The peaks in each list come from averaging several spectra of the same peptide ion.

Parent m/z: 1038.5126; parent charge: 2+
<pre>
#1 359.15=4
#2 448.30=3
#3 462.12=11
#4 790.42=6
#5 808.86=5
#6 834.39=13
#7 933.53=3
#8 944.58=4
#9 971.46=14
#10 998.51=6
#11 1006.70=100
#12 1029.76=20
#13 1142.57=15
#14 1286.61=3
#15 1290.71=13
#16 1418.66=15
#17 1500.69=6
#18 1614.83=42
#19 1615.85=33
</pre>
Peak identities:
359.15,y3
834.39,y8
971.46,y9
1418.66,y13
1614.83,y15
462.12,b4
1029.76,p-H2O++
1615.85,y15 M+1
Top hit: M[Oxidation]EGKPVEGFNHSTSSLLAR (confidence 0.90)
Mods: oxidation on M1; Calculated mass: 2075.0106 Da; Cleavages seen: 5 of 18; Source protein: Glucose-6-phosphate isomerase, cytosolic (PHI1, P49105); Protein positions: 531-549; Order not shown by the fragments: M1-K4, P5-V6, E7-N10, S12-L16, L17-R19

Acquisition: The biological source of the sample is Zea mays. Peptides were fragmented with HCD. Fragment tolerance: 0.5 m/z.